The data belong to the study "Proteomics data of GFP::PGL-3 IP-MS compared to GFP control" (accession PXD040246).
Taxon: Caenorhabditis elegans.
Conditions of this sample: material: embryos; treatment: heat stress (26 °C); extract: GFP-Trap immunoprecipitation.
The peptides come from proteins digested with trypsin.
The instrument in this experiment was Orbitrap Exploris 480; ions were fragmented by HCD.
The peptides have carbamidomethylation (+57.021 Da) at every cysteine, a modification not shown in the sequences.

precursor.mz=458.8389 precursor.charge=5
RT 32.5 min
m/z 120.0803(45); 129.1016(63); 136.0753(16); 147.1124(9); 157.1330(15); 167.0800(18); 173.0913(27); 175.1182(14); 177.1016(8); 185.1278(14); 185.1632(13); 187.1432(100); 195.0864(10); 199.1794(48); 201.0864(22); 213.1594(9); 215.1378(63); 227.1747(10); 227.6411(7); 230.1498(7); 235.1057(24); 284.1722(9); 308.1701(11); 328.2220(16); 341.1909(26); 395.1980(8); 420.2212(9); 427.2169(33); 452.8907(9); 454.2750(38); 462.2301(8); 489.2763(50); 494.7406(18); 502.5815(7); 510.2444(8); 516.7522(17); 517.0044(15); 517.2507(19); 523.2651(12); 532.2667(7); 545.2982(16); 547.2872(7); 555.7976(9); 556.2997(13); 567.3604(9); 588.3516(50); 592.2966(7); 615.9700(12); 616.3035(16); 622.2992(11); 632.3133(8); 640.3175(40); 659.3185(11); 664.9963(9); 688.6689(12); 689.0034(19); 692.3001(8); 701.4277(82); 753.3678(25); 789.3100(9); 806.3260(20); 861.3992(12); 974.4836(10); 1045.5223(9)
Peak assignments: y1 +R = 175.1182 | y6 = 861.3992 | y7 +L = 974.4836 | y8 +A = 1045.5223 | y8^2+ = 523.2651 | y10^2+ +PH = 640.3175 | y10^3+ = 427.2169 | y12^2+ +PE = 753.3678 | y12^3+ = 502.5815 | y16^3+ = 664.9963 | y17^3+ +A = 688.6689 | b2 +LI = 227.1747 | b5 +AEE = 556.2997 | a2 = 199.1794 | Imm-F = 120.0803 | y17^3+ iso1 = 689.0034
Candidates:
1) LIAEETKPEPHALCIEHFR | 0.99
PTMs: only the fixed ones
Chemical formula: C102H160N28O30S
Precursor mass error: +0.2 ppm
Explained intensity: 25%
Cleavages seen: 9 of 18
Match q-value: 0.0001
From protein: UBR-type domain-containing protein (CELE_T22C1.1, Q22662)
Protein's organism: Caenorhabditis elegans
Observed mass: 2289.158 Da
Order not shown by the fragments: T6-K7, P8-E9, P10-H11, C14-F18